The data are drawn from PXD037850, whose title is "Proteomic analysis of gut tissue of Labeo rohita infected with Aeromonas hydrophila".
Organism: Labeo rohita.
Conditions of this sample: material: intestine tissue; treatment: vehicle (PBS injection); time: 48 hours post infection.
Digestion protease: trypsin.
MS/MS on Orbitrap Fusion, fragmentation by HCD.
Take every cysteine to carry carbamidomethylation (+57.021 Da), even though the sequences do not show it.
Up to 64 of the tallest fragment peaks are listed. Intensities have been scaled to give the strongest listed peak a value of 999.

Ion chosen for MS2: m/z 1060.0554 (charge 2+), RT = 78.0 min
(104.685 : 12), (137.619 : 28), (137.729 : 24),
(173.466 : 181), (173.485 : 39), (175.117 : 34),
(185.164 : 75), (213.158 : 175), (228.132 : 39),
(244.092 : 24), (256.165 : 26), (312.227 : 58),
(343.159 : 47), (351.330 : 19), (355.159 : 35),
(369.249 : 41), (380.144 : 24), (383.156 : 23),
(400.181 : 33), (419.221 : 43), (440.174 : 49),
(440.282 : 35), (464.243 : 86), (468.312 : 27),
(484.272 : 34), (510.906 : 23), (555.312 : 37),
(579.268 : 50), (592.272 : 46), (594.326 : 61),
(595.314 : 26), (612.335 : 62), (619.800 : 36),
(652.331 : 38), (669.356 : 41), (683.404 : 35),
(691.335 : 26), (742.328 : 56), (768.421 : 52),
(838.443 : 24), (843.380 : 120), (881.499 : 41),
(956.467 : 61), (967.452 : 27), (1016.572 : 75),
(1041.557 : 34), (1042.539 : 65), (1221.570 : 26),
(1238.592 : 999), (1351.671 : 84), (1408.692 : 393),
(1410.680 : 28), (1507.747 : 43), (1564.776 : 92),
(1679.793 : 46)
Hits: {"VLVQDGVGLPNALTYDSTTR": 0.99}
Modifications: none | Theoretical neutral mass: 2118.0957 Da | Matched intensity: 74% | Bonds covered: 14 of 19 | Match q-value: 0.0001 | Residues the ladder does not order: V1-L2, P10-A12, S17-T19
Assigned peaks: y1 175.117 | a2 185.164 | b2 213.158 | VQ internal 228.132 | QD internal 244.092 | b3 312.227 | VQD internal 343.159 | TYD internal 380.144 | VQDG internal 400.181 | b4 440.282 | y4 464.243 | b5 555.312 | y5 579.268 | b6-18 594.326 | b6-17 595.314 | b6 612.335 | y11^2 619.800 | y6 742.328 | b8 768.421 | y7 843.380 | b9 881.499 | y8 956.467 | y11-17 1221.570 | y11 1238.592 | y12 1351.671 | y13 1408.692 | y14 1507.747 | y15 1564.776 | y16 1679.793